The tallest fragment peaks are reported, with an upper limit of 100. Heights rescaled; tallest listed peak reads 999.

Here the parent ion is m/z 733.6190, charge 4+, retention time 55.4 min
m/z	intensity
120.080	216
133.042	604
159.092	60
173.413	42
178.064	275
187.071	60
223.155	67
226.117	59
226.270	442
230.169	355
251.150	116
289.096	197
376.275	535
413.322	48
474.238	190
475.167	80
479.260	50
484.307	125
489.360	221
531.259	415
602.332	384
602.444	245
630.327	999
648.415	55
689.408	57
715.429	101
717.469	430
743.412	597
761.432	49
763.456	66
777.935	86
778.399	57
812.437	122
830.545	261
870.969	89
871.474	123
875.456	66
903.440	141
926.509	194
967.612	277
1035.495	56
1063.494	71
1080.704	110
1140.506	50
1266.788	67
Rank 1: [TMT6plex]-EDGVLC[Carbamidomethyl]C[Carbamidomethyl]QGEC[Carbamidomethyl]QWLHLDLIK[TMT6plex] (prob. 99%)
Mods: a TMT 6/10/11-plex tag on the N-terminus, carbamidomethylation on C6, carbamidomethylation on C7, carbamidomethylation on C11 and a TMT 6/10/11-plex tag on K20
Calculated monoisotopic mass: 2930.4495 Da
Matched intensity: 77%
Cleavages seen: 15 of 19
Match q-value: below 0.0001
Protein's organism: Homo sapiens
Precursor neutral mass: 2930.447 Da
Order not shown by the fragments: E1-D2, C7-Q8, G9-E10, C11-Q12
Annotated peaks: imm(C(cam)) = 133.042, imm(W) = 159.092, internal GE = 187.071, internal LH-CO = 223.155, cleaved tag = 230.169, internal LH = 251.150, internal C[Carbamidomethyl]Q = 289.096, y1+ = 376.275, b2+ = 474.238, internal LHLD = 479.260, y6++ = 484.307, y2+ = 489.360, b3+ = 531.259, a4+ = 602.332, y3+ = 602.444, b4+ = 630.327, y9-NH3++ = 689.408, y4+ = 717.469, b5+ = 743.412, y10++ = 777.935, y5+ = 830.545, y12++ = 870.969, y12++ isotope = 871.474, b6+ = 903.440, y6+ = 967.612, y7+ = 1080.704, y8+ = 1266.788

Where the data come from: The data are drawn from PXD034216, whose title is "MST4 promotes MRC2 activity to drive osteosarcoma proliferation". Biological source: Homo sapiens. The sample: strain: SaOS-2; material: osteosarcoma cells; tmt mix: MST4 overexpression and empty vector control, three replicates each. The peptides result from digestion with trypsin. Peptides were fragmented with HCD and the spectra were recorded on Orbitrap Fusion.